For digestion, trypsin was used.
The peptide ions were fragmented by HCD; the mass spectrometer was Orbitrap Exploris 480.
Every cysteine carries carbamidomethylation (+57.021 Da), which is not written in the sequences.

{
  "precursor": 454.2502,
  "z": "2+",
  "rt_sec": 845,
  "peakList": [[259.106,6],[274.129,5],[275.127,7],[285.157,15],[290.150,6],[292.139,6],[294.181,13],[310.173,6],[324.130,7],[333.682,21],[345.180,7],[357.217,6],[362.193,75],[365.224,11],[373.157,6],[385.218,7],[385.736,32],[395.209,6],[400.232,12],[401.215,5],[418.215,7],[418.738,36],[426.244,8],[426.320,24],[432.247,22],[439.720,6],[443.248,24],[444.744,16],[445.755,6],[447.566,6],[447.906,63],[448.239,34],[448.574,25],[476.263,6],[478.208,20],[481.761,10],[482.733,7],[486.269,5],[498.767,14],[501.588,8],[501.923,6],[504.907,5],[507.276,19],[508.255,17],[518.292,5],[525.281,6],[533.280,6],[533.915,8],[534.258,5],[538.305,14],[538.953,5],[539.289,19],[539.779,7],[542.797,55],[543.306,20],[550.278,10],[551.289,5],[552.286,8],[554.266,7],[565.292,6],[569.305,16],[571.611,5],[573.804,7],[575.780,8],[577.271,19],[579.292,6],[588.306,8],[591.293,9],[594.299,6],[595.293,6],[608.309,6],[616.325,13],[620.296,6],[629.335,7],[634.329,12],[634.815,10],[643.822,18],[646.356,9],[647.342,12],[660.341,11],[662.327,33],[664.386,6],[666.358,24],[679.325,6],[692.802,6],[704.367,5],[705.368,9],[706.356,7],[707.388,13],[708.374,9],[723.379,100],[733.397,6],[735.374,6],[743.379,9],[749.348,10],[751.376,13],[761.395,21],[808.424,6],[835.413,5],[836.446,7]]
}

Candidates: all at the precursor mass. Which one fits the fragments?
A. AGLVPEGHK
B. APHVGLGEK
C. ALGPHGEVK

Option C: ALGPHGEVK. How many b and y ions does each candidate match? 5 for A, 3 for B and 12 for C.

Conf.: strong, 90%
Identified fragments: 285.157 -> y5++, 292.139 -> int(GPH), 324.130 -> int(HGE), 333.682 -> y6++, 357.217 -> y3-H2O, 362.193 -> y7++, 418.738 -> y8++, 432.247 -> y4, 476.263 -> b5, 533.280 -> b6, 551.289 -> y5-H2O, 569.305 -> y5, 634.329 -> a7, 662.327 -> b7, 666.358 -> y6, 705.368 -> y7-H2O, 706.356 -> y7-NH3, 723.379 -> y7, 733.397 -> a8, 743.379 -> b8-H2O, 761.395 -> b8